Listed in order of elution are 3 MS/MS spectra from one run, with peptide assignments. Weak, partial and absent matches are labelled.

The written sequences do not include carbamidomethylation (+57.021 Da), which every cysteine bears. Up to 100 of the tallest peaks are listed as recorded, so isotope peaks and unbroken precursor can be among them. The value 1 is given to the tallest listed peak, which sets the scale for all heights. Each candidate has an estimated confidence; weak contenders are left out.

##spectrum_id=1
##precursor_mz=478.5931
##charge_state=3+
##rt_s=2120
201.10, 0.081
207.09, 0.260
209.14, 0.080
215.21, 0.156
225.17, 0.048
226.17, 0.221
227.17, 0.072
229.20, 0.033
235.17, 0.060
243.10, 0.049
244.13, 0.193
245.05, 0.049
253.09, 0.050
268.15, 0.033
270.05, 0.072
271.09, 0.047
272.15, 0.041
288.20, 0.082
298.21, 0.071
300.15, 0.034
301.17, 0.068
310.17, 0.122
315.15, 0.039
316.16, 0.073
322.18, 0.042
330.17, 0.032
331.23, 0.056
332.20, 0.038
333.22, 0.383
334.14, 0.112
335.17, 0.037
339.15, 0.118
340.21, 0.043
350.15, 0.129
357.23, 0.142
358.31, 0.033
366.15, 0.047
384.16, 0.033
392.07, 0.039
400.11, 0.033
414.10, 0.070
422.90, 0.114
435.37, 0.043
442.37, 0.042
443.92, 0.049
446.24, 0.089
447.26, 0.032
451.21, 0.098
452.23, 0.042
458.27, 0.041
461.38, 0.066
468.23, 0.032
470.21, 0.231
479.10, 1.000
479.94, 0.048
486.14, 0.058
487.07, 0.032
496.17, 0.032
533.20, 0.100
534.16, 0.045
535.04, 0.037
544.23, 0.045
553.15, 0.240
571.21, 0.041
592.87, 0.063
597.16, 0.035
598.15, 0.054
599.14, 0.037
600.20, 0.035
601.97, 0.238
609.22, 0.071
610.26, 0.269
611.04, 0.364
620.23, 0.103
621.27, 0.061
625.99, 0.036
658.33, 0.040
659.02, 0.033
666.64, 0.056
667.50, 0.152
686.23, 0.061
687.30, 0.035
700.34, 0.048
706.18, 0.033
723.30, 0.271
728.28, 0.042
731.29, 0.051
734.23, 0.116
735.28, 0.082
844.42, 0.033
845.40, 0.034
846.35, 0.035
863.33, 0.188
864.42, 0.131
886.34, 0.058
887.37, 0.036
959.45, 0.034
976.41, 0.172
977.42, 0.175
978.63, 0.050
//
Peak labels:
mz,ion
333.22,y2 +WK
446.24,y3 +I
533.20,y4 +S
620.23,y5 +S
734.23,y6 +N
863.33,y7 +E
976.41,y8 +L
610.26,y10²⁺ +DK
330.17,b3 +TLD
458.27,b4 +K
571.21,b5 +L
700.34,b6 +E
451.21,b8²⁺ +NS
315.15,y2-H2O
553.15,b5-H2O or y9²⁺
447.26,y3 M+1
534.16,y4 M+1
864.42,y7 M+1
ID: TLDKLENSSIWK
Confidence: secure

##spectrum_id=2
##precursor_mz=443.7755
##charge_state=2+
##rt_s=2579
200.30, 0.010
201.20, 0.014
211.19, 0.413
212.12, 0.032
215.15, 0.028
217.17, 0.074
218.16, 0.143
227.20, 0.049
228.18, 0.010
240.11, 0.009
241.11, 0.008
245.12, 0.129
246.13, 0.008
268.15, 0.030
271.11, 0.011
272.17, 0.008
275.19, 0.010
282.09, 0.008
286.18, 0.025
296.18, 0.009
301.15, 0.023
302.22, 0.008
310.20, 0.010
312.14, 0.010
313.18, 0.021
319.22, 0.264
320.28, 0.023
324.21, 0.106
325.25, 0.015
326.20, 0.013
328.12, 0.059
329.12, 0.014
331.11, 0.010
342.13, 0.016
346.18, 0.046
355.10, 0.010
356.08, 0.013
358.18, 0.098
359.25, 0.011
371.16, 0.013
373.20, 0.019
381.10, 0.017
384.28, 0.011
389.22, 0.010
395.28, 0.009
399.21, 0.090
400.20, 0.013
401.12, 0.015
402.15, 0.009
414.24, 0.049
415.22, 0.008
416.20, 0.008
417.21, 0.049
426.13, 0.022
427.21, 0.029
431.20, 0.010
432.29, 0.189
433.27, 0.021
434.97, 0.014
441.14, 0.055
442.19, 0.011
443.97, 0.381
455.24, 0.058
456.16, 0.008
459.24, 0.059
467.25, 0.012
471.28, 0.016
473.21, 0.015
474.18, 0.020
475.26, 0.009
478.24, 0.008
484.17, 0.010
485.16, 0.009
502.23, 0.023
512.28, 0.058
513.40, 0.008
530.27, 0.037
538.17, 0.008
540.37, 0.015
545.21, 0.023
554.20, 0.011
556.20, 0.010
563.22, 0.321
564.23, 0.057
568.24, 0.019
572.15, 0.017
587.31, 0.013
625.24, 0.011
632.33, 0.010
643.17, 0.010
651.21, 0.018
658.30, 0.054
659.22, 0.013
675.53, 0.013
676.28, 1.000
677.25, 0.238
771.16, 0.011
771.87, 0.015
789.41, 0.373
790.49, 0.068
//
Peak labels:
mz,ion
218.16,y2 +AK
319.22,y3 +T
432.29,y4 +L
563.22,y5 +M
676.28,y6 +I
789.41,y7 +I
211.19,b2 +PI
324.21,b3 +I
455.24,b4 +M
301.15,y3-H2O
414.24,y4-H2O
545.21,y5-H2O
658.30,y6-H2O
415.22,y4-H2O M+1
433.27,y4 M+1
456.16,b4 M+1
564.23,y5 M+1
659.22,y6-H2O M+1
677.25,y6 M+1
790.49,y7 M+1
ID: PIIMLTAK
Confidence: uncertain
Competing matches: PILMLTAK - uncertain
Mass alone cannot separate the I and L versions.

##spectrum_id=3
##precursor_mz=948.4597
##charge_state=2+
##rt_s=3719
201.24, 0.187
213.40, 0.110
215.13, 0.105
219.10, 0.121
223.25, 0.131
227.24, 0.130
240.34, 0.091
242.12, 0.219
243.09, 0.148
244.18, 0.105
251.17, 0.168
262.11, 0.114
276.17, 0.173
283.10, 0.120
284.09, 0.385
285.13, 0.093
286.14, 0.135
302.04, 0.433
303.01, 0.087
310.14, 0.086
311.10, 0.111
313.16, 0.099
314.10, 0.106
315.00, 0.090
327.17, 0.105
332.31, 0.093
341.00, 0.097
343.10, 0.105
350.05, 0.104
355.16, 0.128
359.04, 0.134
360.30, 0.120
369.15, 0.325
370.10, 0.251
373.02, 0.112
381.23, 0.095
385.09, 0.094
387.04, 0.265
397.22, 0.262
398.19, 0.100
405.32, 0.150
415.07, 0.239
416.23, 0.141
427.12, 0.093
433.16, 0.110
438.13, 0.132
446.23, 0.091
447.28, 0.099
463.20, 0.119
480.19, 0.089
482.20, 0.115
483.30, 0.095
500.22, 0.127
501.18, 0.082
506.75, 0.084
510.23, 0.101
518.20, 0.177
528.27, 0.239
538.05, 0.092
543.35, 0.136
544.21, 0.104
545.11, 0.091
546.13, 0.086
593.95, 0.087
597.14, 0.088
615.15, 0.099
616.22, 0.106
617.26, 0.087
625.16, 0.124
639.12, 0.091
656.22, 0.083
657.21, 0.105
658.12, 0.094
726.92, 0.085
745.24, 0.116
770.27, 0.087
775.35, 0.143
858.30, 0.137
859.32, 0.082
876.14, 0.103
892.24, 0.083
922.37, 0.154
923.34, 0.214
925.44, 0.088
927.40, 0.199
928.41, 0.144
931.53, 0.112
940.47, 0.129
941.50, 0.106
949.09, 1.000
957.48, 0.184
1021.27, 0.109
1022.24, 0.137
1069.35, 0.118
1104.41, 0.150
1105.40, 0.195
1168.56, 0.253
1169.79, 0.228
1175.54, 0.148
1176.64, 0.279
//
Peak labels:
mz,ion
276.17,y2 +RT
405.32,y3 +E
518.20,y4 +I
775.35,y6 +QE
922.37,y7 +M[Oxidation]
1168.56,y9 +FV
302.04,b3 +EGD
415.07,b4 +I
528.27,b5 +L
657.21,b6 +E
284.09,b3-H2O
397.22,b4-H2O
510.23,b5-H2O
500.22,a5 or y4-H2O
398.19,b4-H2O M+1
ID: EGDILEAFVM[Oxidation]QEIERT
Confidence: secure

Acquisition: Organism of origin: Bacillus subtilis subsp. subtilis NCIB 3610 = ATCC 6051 = DSM 10. Experimental condition: strain: NCIB 3610; material: pellicle biofilm cells; time: 28 h. Cleaved with trypsin. Note that fragmentation was by HCD. Expect fragment mass errors of up to 0.5 m/z.